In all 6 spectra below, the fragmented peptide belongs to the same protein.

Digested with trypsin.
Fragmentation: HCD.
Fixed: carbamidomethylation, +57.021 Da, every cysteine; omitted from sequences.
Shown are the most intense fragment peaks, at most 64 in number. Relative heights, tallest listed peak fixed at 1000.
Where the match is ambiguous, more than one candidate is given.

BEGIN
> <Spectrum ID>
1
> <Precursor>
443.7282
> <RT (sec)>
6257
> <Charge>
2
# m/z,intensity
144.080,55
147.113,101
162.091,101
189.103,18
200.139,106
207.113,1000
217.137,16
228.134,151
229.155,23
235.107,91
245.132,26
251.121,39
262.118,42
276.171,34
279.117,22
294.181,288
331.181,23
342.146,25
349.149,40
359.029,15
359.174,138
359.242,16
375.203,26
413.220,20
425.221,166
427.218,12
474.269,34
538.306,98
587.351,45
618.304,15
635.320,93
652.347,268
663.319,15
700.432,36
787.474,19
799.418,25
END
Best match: SFNLMFK, high
Annotation: 147.113 y1, 294.181 y2, 425.221 y3, 538.306 y4, 652.347 y5, 799.418 y6, 235.107 b2, 349.149 b3, 276.171 y2-H2O, 635.320 y5-NH3, 207.113 a2, 200.139 internal NL-CO, 217.137 internal LM-CO, 228.134 internal NL, 245.132 internal LM, 251.121 internal MF-CO, 262.118 internal FN, 279.117 internal MF, 359.174 internal NLM, 375.203 internal FNL

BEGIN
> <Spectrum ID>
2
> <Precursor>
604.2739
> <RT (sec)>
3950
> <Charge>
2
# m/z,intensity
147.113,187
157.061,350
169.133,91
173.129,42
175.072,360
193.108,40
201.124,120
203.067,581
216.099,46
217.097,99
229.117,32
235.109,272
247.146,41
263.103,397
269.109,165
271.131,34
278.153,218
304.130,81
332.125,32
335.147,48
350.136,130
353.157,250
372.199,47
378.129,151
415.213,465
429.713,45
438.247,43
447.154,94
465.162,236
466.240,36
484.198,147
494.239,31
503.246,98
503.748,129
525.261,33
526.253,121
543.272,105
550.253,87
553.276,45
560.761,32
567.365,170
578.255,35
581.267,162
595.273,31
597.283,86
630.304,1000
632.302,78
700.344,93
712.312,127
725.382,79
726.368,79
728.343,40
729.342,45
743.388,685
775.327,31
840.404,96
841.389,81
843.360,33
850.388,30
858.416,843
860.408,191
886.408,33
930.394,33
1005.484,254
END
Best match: SDFDLSQHMK, high
Annotation: 147.113 y1, 278.153 y2, 415.213 y3, 543.272 y4, 630.304 y5, 743.388 y6, 372.199 y6 2+, 858.416 y7, 429.713 y7 2+, 1005.484 y8, 503.246 y8 2+, 560.761 y9 2+, 203.067 b2, 350.136 b3, 465.162 b4, 930.394 b8, 525.261 y4-H2O, 725.382 y6-H2O, 726.368 y6-NH3, 840.404 y7-H2O, 841.389 y7-NH3, 494.239 y8-H2O 2+, 332.125 b3-H2O, 447.154 b4-H2O, 775.327 b7-H2O, 175.072 a2, 595.273 parent-H2O 2+, 173.129 internal LS-CO, 201.124 internal LS, 216.099 internal SQ, 229.117 internal DL, 235.109 internal DF-CO, 263.103 internal DF, 269.109 internal HM, 335.147 internal SQH-H2O, 353.157 internal SQH, 378.129 internal DFD, 466.240 internal LSQH, 484.198 internal SQHM

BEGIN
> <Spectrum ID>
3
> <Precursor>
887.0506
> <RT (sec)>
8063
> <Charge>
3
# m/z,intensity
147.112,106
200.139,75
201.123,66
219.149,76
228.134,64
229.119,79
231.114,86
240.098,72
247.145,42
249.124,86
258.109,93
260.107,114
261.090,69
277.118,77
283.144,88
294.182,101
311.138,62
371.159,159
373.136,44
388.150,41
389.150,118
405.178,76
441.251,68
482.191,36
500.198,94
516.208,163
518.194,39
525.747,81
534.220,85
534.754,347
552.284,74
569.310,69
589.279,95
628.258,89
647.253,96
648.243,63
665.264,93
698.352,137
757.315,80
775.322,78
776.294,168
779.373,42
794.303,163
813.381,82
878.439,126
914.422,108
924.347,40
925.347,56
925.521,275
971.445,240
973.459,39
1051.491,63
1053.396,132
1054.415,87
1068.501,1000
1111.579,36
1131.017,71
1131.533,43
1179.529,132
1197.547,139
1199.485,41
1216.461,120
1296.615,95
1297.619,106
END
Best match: EFEQMEMQYFVEPGTDEQFFK, high
Annotation: 147.112 y1, 294.182 y2, 441.251 y3, 569.310 y4, 698.352 y5, 813.381 y6, 914.422 y7, 971.445 y8, 1068.501 y9, 534.754 y9 2+, 1197.547 y10, 1296.615 y11, 277.118 b2, 534.220 b4, 665.264 b5, 794.303 b6, 925.347 b7, 1053.396 b8, 1216.461 b9, 552.284 y4-NH3, 1051.491 y9-NH3, 525.747 y9-H2O 2+, 1179.529 y10-H2O, 388.150 b3-H2O, 516.208 b4-H2O, 647.253 b5-H2O, 648.243 b5-NH3, 776.294 b6-H2O, 249.124 a2, 201.123 internal VE-CO, 219.149 internal FV-CO, 229.119 internal VE, 240.098 internal EQ-H2O, 247.145 internal FV, 258.109 internal EQ, 260.107 internal QM, 261.090 internal ME, 283.144 internal YF-CO, 311.138 internal YF, 371.159 internal PGTD, 373.136 internal DEQ, 389.150 internal EQM, 405.178 internal FEQ, 500.198 internal PGTDE, 518.194 internal EQME, 628.258 internal PGTDEQ, 1297.619 y11 isotope

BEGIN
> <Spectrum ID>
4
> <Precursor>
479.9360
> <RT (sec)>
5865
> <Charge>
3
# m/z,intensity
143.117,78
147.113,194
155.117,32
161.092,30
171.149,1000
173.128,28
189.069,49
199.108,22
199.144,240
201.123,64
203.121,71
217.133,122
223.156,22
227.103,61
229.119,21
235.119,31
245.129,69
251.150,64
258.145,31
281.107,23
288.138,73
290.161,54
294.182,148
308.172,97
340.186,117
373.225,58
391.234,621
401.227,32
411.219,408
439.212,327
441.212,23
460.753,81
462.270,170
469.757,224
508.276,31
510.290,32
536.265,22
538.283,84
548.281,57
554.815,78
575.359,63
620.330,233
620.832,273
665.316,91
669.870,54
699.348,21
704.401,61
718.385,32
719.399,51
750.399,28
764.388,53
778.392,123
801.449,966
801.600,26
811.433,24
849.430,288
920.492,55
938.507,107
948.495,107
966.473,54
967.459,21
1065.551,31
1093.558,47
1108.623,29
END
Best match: VVMGLHPEIAPFK, high
Annotation: 147.113 y1, 294.182 y2, 391.234 y3, 462.270 y4, 575.359 y5, 704.401 y6, 801.449 y7, 401.227 y7 2+, 938.507 y8, 469.757 y8 2+, 1108.623 y10, 554.815 y10 2+, 620.330 y11 2+, 669.870 y12 2+, 199.144 b2, 373.225 y3-H2O, 920.492 y8-H2O, 460.753 y8-H2O 2+, 171.149 a2, 719.399 parent 2+, 189.069 internal MG, 199.108 internal PE-CO, 217.133 internal PF-CO, 223.156 internal LH-CO, 227.103 internal PE, 235.119 internal HP, 245.129 internal PF, 251.150 internal LH, 288.138 internal VMG, 308.172 internal GLH, 340.186 internal PEI, 439.212 internal MGLH, 508.276 internal PEIAP, 620.832 y11 2+ isotope

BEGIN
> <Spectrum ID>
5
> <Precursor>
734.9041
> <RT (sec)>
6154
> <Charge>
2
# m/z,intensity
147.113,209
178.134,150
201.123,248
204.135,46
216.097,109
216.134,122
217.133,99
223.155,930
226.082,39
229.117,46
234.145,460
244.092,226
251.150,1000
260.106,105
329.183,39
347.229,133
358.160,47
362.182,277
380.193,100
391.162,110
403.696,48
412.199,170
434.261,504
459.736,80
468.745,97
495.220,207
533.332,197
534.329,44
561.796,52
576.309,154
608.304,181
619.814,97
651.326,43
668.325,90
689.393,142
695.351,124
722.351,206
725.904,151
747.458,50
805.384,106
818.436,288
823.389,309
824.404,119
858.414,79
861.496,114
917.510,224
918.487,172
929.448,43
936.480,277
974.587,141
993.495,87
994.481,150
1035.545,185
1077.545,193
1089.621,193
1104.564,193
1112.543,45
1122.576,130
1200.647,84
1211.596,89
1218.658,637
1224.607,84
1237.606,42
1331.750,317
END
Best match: HLEDLNTLVSLSK, high
Annotation: 147.113 y1, 234.145 y2, 347.229 y3, 434.261 y4, 533.332 y5, 747.458 y7, 861.496 y8, 974.587 y9, 1089.621 y10, 1218.658 y11, 1331.750 y12, 251.150 b2, 380.193 b3, 495.220 b4, 608.304 b5, 722.351 b6, 823.389 b7, 412.199 b7 2+, 936.480 b8, 468.745 b8 2+, 1035.545 b9, 1122.576 b10, 561.796 b10 2+, 216.134 y2-H2O, 1200.647 y11-H2O, 362.182 b3-H2O, 805.384 b7-H2O, 459.736 b8-H2O 2+, 1104.564 b10-H2O, 223.155 a2, 725.904 parent-H2O 2+, 201.123 internal SL, 216.097 internal NT, 229.117 internal DL, 329.183 internal LNT, 358.160 internal LED

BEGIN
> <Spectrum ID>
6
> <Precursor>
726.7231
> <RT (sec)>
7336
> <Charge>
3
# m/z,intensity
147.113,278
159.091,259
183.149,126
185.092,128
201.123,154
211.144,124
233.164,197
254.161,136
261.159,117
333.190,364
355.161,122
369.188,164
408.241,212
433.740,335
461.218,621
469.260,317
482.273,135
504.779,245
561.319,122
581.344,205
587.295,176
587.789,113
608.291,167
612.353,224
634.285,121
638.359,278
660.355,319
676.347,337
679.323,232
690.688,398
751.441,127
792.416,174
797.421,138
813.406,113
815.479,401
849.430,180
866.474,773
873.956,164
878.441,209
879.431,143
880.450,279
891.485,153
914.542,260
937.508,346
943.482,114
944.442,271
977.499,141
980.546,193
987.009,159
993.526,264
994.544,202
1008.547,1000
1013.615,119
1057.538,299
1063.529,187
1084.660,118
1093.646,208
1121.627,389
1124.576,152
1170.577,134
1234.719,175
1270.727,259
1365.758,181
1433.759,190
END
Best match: RPDIVGLDAAILMHPM[+15.9949]VWK, fairly high
Annotation: 147.113 y1, 333.190 y2, 676.347 y5, 813.406 y6, 944.442 y7, 1057.538 y8, 254.161 b2, 369.188 b3, 482.273 b4, 581.344 b5, 638.359 b6, 751.441 b7, 866.474 b8, 433.740 b8 2+, 937.508 b9, 469.260 b9 2+, 1008.547 b10, 504.779 b10 2+, 1121.627 b11, 561.319 b11 2+, 1234.719 b12, 1365.758 b13, 873.956 b16 2+, 612.353 y5-CH4SO, 880.450 y7-CH4SO, 980.546 a10, 159.091 imm W

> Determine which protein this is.
Glycine--tRNA ligase (glyQS, Q6MNT9, Bdellovibrio bacteriovorus).

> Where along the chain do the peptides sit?
HLEDLNTLVSLSK (5-17), RPDIVGLDAAILMHPMVWK (60-78), SFNLMFK (127-133), EFEQMEMQYFVEPGTDEQFFK (197-217), SDFDLSQHMK (273-282), VVMGLHPEIAPFK (338-350).

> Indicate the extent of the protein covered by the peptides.
Coverage: 83 of 446 residues, 19%.